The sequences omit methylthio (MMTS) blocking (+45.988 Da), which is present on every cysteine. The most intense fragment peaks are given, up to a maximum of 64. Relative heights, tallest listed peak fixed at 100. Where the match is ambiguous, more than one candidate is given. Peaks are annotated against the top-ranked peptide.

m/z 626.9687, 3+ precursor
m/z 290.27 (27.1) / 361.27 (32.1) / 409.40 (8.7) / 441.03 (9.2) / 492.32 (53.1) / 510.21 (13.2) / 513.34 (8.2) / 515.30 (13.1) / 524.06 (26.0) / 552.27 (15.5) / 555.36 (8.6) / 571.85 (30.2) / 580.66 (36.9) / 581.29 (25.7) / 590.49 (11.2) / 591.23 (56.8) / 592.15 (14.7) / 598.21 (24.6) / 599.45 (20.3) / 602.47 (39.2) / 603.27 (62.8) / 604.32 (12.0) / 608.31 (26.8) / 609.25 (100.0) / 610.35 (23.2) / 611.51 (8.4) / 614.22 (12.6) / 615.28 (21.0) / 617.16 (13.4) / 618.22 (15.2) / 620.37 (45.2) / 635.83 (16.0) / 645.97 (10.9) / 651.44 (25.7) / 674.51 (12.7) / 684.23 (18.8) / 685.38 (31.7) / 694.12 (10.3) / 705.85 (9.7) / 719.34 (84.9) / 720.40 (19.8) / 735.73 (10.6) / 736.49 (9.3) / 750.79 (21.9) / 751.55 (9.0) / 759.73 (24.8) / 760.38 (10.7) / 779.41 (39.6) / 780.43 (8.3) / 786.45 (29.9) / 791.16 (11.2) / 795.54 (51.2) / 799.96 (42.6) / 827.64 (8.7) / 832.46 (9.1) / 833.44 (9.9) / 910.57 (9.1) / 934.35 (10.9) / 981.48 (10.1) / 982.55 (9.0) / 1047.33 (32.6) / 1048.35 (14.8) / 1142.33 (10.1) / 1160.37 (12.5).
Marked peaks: y2 +N(deam)R at 290.27 | y3 +A at 361.27 | y4 +M at 492.32 | y5 +Q at 620.37 | y6 +V at 719.34 | y7 +L at 832.46 | y11(2+) at 635.83 | y14(2+) +QTV at 799.96 | b4 at 510.21 | b5 +V at 609.25 | b10(2+) at 580.66 | b14(2+) at 795.54 | b9-H2O(2+) at 515.30 | b10-H2O(2+) at 571.85 | b14-H2O(2+) at 786.45 | y12(2+) or b12-H2O(2+) at 685.38 | b5 13C at 610.35 | y6 13C at 720.40
Peptide call: CMQTVPVELLVQMAN(deam)R, probability 98%
Modified residues: deamidation on N15
Formula: C78H135N21O24S4
Bonds covered: 9 of 15
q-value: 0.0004
Taxon: Bemisia tabaci

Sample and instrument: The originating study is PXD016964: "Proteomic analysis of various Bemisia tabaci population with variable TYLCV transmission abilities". Organism: Bemisia tabaci. The enzyme used for digestion was trypsin. The spectra were recorded on LTQ Orbitrap Velos. Fragment m/z values are accurate only to about 0.5.